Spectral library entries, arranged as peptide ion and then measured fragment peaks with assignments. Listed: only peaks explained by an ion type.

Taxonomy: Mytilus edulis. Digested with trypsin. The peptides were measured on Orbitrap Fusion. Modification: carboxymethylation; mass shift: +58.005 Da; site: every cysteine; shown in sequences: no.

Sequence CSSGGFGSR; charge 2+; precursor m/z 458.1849
120.080 6 imm. F, 134.027 59 a1, 175.120 15 y1, 221.060 70 a2, 231.044 26 b2-H2O, 249.055 16 b2,
319.174 40 y3, 466.241 25 y4, 523.263 45 y5, 580.287 74 y6, 667.322 100 y7, 754.358 23 y8
Certainty: confident, 99%

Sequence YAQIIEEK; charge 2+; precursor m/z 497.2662
101.071 16 imm. Q, 129.103 8 y1-H2O, 130.087 4 y1-NH3, 136.076 100 imm. Y, 147.113 8 y1, 200.104 6 internal AQ,
207.113 56 a2, 235.108 17 b2, 242.152 5 internal QI, 243.134 9 internal IE, 258.146 18 y2-H2O, 276.157 17 y2,
313.188 7 internal AQI, 363.168 9 b3, 371.213 11 y6-H2O^2, 387.190 20 y3-H2O, 405.200 15 y3, 518.285 21 y4,
631.368 20 y5, 741.419 6 y6-H2O, 742.405 19 y6-NH3, 759.430 14 y6, 830.460 20 y7
Certainty: confident, 99%